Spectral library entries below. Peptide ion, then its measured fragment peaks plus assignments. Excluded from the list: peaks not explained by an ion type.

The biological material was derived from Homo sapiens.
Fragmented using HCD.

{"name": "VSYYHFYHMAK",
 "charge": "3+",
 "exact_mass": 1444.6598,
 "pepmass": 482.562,
 "data": [[104.0534,0.113,"imm. M"],[110.0717,1.000,"imm. H"],[120.0811,0.671,"imm. F"],[129.1025,0.688,"y1-H2O"],[130.0864,0.471,"y1-NH3"],[136.0758,0.781,"imm. Y"],[147.1129,0.522,"y1"],[159.1127,0.121,"a2"],[187.1078,0.413,"b2"],[201.1240,0.126,"y2-NH3"],[218.1502,0.170,"y2"],[223.1076,0.297,"internal SY-CO"],[251.1029,0.133,"internal SY"],[273.1343,0.076,"internal YH-CO"],[301.1295,0.142,"internal YH"],[349.1905,0.106,"y3"],[448.1975,0.111,"internal YHF"],[467.2250,0.172,"y7^2+"],[486.2463,0.063,"y4"],[548.7521,0.083,"y8^2+"],[649.3081,0.102,"y5"],[673.8016,0.118,"y10^2+"],[796.3770,0.168,"y6"],[933.4432,0.105,"y7"]]}
Certainty: 0.99